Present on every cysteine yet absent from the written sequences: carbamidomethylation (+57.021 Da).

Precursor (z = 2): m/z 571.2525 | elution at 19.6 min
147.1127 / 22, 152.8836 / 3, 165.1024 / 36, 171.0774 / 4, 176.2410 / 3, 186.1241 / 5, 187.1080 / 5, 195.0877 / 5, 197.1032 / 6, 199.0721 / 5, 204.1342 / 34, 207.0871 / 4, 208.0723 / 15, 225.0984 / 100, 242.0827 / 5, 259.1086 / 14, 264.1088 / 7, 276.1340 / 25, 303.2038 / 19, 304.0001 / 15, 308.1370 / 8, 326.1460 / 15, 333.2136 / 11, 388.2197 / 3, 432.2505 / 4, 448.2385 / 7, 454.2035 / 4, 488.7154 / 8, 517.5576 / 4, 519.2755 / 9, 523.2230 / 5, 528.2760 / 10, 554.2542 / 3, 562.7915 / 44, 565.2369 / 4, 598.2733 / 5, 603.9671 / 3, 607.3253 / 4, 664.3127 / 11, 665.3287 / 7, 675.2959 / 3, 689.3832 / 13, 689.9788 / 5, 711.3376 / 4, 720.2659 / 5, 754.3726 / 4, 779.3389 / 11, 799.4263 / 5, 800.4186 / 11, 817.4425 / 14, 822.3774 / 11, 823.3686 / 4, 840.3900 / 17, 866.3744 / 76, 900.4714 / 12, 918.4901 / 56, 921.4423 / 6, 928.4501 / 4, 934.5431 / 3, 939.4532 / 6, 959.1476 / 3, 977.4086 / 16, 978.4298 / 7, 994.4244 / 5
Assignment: FQSDSEDSVK, 99%
Modifications: none
Chemical formula: C47H72N12O21
Precursor error: -2.7 ppm
Share of listed intensity explained: 26%
Backbone bonds with an ion: 7 of 9
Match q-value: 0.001
Protein: GRIP and coiled-coil domain containing 2 (GCC2, E1BB16)
Location: 171-180
Protein's organism: Bos taurus
Neutral mass: 1140.490 Da
Labelled peaks: 147.1127 [y1] | 259.1086 [b2-NH3] | 276.1340 [b2] | 333.2136 [y3] | 448.2385 [y4] | 488.7154 [y9-H2O²⁺] | 664.3127 [y6] | 779.3389 [y7] | 866.3744 [y8] | 977.4086 [y9-NH3] | 994.4244 [y9]
Looks chimeric with: SHTQGSLEVGK [z=2] - 204.1342 [y2] | 225.0984 [b2] | 303.2038 [y3] | 326.1460 [b3] | 454.2035 [b4] | 689.3832 [y7] | 711.3376 [b7] | 817.4425 [y8] | 918.4901 [y9] | 939.4532 [b9]

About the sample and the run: The sample material stems from Bos taurus. Sample conditions: material: testes parenchyma. Digestion enzyme: trypsin. Spectra were acquired by HCD fragmentation; the instrument was Q Exactive.